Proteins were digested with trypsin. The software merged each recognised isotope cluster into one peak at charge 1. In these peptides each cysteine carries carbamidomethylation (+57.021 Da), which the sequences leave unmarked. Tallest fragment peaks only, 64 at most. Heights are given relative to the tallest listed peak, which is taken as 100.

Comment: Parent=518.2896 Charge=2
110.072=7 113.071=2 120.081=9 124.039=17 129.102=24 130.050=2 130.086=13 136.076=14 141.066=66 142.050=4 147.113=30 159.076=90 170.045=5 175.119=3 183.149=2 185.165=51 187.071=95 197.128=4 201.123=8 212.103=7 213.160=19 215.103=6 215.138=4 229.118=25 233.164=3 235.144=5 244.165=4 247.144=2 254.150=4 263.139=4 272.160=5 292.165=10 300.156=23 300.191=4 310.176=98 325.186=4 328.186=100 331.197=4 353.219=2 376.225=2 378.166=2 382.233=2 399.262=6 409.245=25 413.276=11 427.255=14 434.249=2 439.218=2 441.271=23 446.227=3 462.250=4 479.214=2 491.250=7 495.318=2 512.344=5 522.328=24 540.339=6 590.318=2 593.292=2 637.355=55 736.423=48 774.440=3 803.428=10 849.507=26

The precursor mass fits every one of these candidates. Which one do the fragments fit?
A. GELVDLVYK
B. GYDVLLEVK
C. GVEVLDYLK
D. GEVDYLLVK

A (GELVDLVYK).

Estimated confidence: 99%
Fragment ions: LVD internal = 328.19 | y2 = 310.18 | b2 = 187.07 | a2 = 159.08 | y5 = 637.36 | LV-CO internal = 185.17 | y6 = 736.42 | y1 = 147.11 | y7 = 849.51 | y3 = 409.25 | DL internal = 229.12 | y1-H2O = 129.10 | y4 = 522.33 | b3 = 300.16 | LVDL internal = 441.27 | LV internal = 213.16 | VDLV internal = 427.26 | Imm-Y = 136.08 | y1-NH3 = 130.09 | y2-H2O = 292.17 | DL-CO internal = 201.12 | DLVY internal = 491.25 | VD internal = 215.10 | a3 = 272.16 | VY-CO internal = 235.14 | VY internal = 263.14 | LVY internal = 376.23